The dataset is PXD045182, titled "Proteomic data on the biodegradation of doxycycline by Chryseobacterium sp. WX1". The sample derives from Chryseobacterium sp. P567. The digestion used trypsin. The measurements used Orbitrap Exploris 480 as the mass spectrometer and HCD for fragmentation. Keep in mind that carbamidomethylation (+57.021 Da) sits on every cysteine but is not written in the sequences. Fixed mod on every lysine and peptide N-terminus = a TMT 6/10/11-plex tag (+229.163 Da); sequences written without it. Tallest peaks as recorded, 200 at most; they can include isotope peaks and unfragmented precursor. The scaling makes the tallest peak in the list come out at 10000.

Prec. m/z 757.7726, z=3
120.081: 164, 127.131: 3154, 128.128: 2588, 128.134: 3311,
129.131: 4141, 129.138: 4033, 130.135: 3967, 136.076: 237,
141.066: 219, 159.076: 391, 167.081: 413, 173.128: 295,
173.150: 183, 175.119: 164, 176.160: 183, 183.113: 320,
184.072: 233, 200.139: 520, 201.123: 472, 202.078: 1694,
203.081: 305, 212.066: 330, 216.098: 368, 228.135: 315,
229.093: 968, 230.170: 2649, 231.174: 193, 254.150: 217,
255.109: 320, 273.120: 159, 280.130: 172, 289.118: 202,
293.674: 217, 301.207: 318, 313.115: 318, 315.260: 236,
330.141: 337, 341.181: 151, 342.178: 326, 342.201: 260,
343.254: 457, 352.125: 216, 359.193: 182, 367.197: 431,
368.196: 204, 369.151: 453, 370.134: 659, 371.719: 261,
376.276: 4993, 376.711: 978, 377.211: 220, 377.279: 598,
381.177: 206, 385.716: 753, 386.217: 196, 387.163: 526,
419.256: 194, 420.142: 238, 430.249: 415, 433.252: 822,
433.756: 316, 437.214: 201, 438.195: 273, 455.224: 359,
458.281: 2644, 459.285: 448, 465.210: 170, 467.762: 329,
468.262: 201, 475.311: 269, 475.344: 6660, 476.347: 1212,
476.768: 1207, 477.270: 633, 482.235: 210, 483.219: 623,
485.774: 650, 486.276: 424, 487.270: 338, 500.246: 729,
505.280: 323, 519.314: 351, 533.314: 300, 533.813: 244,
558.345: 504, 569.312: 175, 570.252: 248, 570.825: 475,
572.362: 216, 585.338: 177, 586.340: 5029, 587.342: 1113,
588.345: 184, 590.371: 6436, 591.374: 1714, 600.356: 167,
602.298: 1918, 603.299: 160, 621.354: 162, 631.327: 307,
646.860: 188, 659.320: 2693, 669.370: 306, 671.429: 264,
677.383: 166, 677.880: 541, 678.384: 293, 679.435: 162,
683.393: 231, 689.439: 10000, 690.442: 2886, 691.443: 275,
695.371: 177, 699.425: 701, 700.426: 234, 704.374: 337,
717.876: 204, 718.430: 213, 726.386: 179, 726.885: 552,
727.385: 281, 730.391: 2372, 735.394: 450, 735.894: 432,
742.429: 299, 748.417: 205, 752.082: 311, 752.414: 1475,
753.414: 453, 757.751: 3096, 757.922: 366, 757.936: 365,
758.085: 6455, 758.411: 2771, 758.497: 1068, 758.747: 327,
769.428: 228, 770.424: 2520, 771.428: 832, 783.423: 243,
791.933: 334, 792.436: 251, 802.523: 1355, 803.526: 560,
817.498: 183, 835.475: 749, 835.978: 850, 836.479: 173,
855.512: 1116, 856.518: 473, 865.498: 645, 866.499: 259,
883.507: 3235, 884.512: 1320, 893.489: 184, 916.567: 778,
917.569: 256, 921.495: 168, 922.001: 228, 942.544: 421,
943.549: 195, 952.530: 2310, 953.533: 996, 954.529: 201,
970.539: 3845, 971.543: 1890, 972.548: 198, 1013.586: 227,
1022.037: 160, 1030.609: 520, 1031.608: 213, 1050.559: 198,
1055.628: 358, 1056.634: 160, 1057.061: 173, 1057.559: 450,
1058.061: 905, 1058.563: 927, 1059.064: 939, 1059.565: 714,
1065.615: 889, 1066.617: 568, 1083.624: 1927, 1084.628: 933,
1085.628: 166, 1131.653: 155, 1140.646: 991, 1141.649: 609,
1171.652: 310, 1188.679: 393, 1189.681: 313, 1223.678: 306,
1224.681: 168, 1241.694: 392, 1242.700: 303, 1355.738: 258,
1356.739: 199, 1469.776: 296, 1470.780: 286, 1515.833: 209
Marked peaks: [(376.276, "y1 +K"), (475.344, "y2 +V"), (590.371, "y3 +D"), (689.439, "y4 +V"), (802.523, "y5 +I"), (916.567, "y6 +N"), (1030.609, "y7 +N"), (1131.653, "y8 +T"), (1188.679, "y9 +G"), (343.254, "b1 +L"), (458.281, "b2 +D"), (586.340, "b3 +Q"), (683.393, "b4 +P"), (770.424, "b5 +S"), (883.507, "b6 +L"), (970.539, "b7 +S"), (1083.624, "b8 +L"), (1140.646, "b9 +G"), (1241.694, "b10 +T"), (1355.738, "b11 +N"), (1469.776, "b12 +N"), (572.362, "y3-H2O"), (671.429, "y4-H2O"), (1013.586, "y7-NH3"), (1171.652, "y9-NH3"), (569.312, "b3-NH3"), (752.414, "b5-H2O"), (865.498, "b6-H2O"), (952.530, "b7-H2O"), (1065.615, "b8-H2O"), (1223.678, "b10-H2O"), (315.260, "a1"), (558.345, "a3"), (742.429, "a5"), (855.512, "a6"), (942.544, "a7"), (1055.628, "a8"), (141.066, "internal GT-H2O"), (159.076, "internal GT"), (173.128, "internal SL-CO"), (183.113, "internal SL-H2O"), (200.139, "internal NI-CO"), (201.123, "internal SL"), (216.098, "internal TN"), (228.135, "internal NI"), (229.093, "internal NN"), (255.109, "internal GTN-H2O"), (273.120, "internal GTN"), (330.141, "internal TNN"), (342.178, "internal NNI"), (359.193, "internal SLGT"), (387.163, "internal GTNN"), (230.170, "intact tag"), (127.131, "reporter"), (128.128, "reporter"), (128.134, "reporter"), (129.131, "reporter"), (129.138, "reporter"), (130.135, "reporter"), (231.174, "intact tag iso1"), (377.279, "y1 iso1"), (459.285, "b2 iso1"), (476.347, "y2 iso1"), (587.342, "b3 iso1"), (588.345, "b3 iso2"), (591.374, "y3 iso1"), (690.442, "y4 iso1"), (691.443, "y4 iso2"), (753.414, "b5-H2O iso1"), (771.428, "b5 iso1"), (803.526, "y5 iso1"), (856.518, "a6 iso1"), (866.499, "b6-H2O iso1"), (884.512, "b6 iso1"), (917.569, "y6 iso1"), (943.549, "a7 iso1"), (953.533, "b7-H2O iso1"), (954.529, "b7-H2O iso2"), (971.543, "b7 iso1"), (972.548, "b7 iso2"), (1031.608, "y7 iso1"), (1056.634, "a8 iso1"), (1066.617, "b8-H2O iso1"), (1084.628, "b8 iso1"), (1085.628, "b8 iso2"), (1141.649, "b9 iso1"), (1189.681, "y9 iso1"), (1224.681, "b10-H2O iso1"), (1242.700, "b10 iso1"), (1356.739, "b11 iso1"), (1470.780, "b12 iso1")]
Sequence: LDQPSLSLGTNNIVDVK
Probability: 99%
Elemental formula: C94[13C]8H173N23[15N]2O32
Intensity explained: 66%
Cleavages seen: 16 of 16
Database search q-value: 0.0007
Protein: Cell surface protein SprA (sprA, A0A411DU86)
Precursor neutral mass: 2270.296 Da